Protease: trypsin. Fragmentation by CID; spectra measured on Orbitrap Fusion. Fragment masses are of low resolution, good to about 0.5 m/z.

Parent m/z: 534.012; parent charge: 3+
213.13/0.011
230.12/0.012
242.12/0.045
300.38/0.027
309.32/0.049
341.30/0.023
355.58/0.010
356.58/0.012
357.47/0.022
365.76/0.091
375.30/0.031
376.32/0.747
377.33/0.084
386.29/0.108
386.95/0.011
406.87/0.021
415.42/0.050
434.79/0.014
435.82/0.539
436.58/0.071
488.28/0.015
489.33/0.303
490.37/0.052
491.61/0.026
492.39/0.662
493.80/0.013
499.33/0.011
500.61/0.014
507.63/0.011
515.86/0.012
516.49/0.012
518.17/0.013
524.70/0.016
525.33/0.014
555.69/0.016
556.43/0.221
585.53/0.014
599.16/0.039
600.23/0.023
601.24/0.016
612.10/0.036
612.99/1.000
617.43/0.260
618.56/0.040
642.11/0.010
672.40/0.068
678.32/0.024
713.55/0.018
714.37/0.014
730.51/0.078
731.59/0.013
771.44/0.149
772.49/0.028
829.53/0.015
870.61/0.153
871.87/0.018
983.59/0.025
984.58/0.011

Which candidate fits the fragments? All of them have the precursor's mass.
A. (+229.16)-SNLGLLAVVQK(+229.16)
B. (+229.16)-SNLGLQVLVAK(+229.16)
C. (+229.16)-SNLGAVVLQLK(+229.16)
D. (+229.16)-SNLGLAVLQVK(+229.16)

C fits best. In terms of matched b and y ions, the counts are 7 for A, 6 for B, 16 for C and 6 for D.

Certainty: 99%
Peak annotations: 612.99 b10 2+, 376.32 y1, 492.39 b8 2+, 435.82 b7 2+, 489.33 y2, 617.43 y3, 556.43 b9 2+, 870.61 b7, 771.44 b6, 386.29 b6 2+, 365.76 y4 2+, 377.33 y1 isotope, 730.51 y4, 672.40 b5, 490.37 y2 isotope, 415.42 y5 2+, 309.32 y3 2+, 618.56 y3 isotope, 772.49 b6 isotope, 983.59 b8, 829.53 y5, 731.59 y4 isotope, 984.58 b8 isotope